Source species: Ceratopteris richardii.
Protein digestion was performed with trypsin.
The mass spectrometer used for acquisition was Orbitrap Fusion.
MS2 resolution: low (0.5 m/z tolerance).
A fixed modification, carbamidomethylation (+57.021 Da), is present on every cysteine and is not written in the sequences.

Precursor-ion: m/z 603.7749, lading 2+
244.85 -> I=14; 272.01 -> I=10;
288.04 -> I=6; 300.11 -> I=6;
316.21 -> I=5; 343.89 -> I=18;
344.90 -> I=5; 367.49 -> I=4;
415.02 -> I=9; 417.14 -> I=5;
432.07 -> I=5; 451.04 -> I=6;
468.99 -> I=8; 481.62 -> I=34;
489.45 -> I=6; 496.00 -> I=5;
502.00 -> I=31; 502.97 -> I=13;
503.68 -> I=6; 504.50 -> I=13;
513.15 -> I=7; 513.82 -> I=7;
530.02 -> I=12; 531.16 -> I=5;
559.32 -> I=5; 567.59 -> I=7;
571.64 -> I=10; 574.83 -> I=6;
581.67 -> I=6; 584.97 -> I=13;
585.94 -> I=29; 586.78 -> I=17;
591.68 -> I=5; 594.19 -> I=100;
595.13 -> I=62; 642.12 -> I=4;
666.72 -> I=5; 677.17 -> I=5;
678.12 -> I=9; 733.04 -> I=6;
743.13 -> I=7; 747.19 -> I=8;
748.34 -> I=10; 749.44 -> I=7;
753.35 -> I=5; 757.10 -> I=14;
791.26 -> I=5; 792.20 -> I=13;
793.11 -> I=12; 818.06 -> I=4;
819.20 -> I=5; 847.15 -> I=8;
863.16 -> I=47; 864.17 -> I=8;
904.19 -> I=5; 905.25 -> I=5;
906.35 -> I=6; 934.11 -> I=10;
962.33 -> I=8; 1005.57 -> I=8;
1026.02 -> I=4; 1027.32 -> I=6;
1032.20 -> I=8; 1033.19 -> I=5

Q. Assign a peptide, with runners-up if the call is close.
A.
1. DEVADM[Oxidation]NQLR (0.99)

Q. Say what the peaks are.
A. y2 (288.04); y6 (792.20); y7 (863.16); y7 2+ (432.07); y8 (962.33); y8 2+ (481.62); b2 (244.85); b3 (343.89); b4 (415.02); b9 (1032.20); a5 (502.00); b5 or y4 (530.02); y7 isotope (864.17); b9 isotope (1033.19)

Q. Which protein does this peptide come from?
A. cysteine desulfurase (KP509_34G038700, A0A8T2QKZ5), residues 203 to 212.

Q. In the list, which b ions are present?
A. b2, b3, b4 and b9.

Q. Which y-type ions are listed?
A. y2, y6, y7 and y8.